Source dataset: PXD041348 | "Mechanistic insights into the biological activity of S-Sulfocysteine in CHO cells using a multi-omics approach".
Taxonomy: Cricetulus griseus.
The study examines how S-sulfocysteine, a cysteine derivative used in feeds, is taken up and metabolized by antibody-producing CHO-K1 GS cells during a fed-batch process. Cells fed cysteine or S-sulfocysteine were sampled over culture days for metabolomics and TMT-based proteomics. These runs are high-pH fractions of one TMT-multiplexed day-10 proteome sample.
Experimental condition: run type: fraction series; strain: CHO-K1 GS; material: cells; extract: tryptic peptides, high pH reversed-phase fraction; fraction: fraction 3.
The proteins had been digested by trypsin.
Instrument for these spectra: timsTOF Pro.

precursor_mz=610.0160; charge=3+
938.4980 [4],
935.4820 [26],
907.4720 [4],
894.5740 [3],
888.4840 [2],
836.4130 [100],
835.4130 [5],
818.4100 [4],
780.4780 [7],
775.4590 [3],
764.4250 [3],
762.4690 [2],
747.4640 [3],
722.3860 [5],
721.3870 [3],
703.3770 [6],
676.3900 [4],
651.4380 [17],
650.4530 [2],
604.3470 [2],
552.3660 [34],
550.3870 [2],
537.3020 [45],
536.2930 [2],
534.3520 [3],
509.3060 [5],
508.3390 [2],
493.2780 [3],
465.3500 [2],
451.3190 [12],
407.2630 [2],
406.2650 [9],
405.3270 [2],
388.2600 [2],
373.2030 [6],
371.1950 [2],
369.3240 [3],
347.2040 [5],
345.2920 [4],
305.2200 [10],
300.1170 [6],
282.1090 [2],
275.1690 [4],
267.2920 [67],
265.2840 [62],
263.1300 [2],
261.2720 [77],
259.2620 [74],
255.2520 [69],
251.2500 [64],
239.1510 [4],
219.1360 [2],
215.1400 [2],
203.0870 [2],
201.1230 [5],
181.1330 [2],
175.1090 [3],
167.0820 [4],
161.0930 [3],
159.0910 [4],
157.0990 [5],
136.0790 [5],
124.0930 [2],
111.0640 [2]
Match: [+304.2071]-TMPSDVLEVTK[+304.2071] 99%
Modifications: a TMTpro tag on the N-terminus and a TMTpro tag on K11
Formula: C68[13C]14H140N14[15N]4O25S
Monoisotopic mass: 1827.0309 Da
Precursor error: -2.6 ppm
Neutral mass: 1827.026 Da
Specificity: one end was not made by the enzyme
Interpreted peaks: y1+ (451.3190), y2+ (552.3660), y3+ (651.4380), y4+ (780.4780), b1+ (406.2650), b2+ (537.3020), b4+ (721.3870), b5+ (836.4130), b6+ (935.4820), y2-H2O+ (534.3520), y4-H2O+ (762.4690), b4-H2O+ (703.3770), b5-H2O+ (818.4100), a2+ (509.3060), prec-NH3+++ (604.3470), internal-PSD-H2O (282.1090), internal-PSD (300.1170)